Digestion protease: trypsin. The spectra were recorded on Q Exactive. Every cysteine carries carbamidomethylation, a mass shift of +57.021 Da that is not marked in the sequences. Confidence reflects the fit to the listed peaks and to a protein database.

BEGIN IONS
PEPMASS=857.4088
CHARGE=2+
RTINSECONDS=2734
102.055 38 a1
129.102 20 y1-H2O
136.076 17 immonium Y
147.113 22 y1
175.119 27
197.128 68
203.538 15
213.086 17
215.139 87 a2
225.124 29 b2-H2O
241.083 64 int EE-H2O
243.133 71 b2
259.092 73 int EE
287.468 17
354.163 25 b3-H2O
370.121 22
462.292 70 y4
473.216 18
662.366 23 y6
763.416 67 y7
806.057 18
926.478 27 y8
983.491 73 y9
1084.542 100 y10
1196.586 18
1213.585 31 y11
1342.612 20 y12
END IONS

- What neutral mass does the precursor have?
  It comes to 1712.803 Da, via (m/z − 1.00728) × 2.

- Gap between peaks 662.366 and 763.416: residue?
  A residue mass of 101.048, that of threonine (T), matches the observed gap of 101.050.

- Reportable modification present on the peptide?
  None.

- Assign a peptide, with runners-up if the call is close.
  1) ELEEETGYTAETLTK 99%